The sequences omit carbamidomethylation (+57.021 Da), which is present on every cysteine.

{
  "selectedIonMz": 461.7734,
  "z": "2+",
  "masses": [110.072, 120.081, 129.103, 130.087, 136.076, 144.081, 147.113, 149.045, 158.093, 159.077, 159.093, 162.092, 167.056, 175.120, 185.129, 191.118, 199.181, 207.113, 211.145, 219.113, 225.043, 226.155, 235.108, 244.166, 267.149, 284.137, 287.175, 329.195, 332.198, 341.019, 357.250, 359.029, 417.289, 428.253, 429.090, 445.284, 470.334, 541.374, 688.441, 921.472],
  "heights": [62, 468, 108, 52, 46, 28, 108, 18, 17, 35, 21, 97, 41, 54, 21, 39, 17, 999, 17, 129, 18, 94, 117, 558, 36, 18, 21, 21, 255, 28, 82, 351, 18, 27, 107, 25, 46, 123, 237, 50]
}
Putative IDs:
1) SFFALLPK (prob. 0.99)
Mods: none
Elemental formula: C47H71N9O10
Monoisotopic mass: 921.5324 Da
Error: -0.2 ppm
Intensity explained: 75%
Cleavages seen: 6 of 7
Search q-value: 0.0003
Organism: Trypanosoma brucei
Peaks accounted for: 120.081: immonium F, 129.103: y1-H2O, 130.087: y1-NH3, 147.113: y1, 185.129: int(AL), 191.118: int(FA-CO), 207.113: a2, 211.145: int(LP), 219.113: int(FA), 226.155: y2-H2O, 235.108: b2, 244.166: y2, 332.198: int(FAL), 357.250: y3, 445.284: int(FALL), 470.334: y4, 541.374: y5, 688.441: y6

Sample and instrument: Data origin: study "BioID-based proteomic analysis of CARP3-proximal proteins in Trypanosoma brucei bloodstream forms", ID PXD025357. The sample was obtained from Trypanosoma brucei. Recorded for this sample: material: cells; time: bloodstream form. The peptides result from digestion with trypsin. The data come from Q Exactive. Processing: isotope clusters collapsed and converted to charge 1; other peaks left as measured.